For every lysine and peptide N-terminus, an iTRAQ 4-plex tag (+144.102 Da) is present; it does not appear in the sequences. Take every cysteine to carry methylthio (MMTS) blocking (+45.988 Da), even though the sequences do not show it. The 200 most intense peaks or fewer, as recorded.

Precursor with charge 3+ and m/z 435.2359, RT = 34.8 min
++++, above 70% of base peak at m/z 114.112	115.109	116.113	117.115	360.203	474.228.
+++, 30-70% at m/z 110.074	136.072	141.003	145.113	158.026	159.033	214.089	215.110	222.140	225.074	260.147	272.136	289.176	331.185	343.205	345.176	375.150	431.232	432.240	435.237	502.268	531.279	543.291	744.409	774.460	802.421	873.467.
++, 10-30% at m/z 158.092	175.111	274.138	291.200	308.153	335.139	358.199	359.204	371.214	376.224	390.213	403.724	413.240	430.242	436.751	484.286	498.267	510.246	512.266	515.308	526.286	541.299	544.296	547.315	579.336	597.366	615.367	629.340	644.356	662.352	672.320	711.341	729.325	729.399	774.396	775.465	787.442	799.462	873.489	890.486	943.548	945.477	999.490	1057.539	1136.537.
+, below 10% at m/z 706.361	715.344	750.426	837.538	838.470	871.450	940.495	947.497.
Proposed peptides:
1. MRQELAAAGGR	0.99
Modifications: only the fixed ones | Calculated monoisotopic mass: 1302.6948 Da | Intensity explained: 37% | Bond coverage: 5 of 10 | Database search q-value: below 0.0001 | Source protein: D,D-heptose 1,7-bisphosphate phosphatase (gph1, Q3YA41) | Residues: 73-83
Assigned peaks: tag reporter at 114.112, tag reporter at 115.109, tag reporter at 116.113, tag reporter at 117.115, y(1)-NH3 at 158.092, y(2)-NH3 at 215.110, y(3)-NH3 at 272.136, b(4)²⁺ at 345.176, y(4) at 360.203, y(5) at 431.232, y(5) iso1 at 432.240, parent³⁺ at 435.237, y(6) at 502.268, b(3)-NH3 at 543.291, b(3)-NH3 iso1 at 544.296, y(7) at 615.367, b(4)-NH3 at 672.320, y(8) at 744.409, b(5) at 802.421, b(6) at 873.467

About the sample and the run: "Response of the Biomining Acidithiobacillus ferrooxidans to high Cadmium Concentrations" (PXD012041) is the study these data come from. Source organism: Acidithiobacillus ferrooxidans ATCC 53993. Recorded for this sample: strain: ATCC 53993; material: cells; itraq mix: control (114), adapted to 100 mM CdSO4 (115), 60 min shock in 75 mM CdSO4 (116). The proteins had been digested by trypsin. Mass spectrometer used: TripleTOF 5600.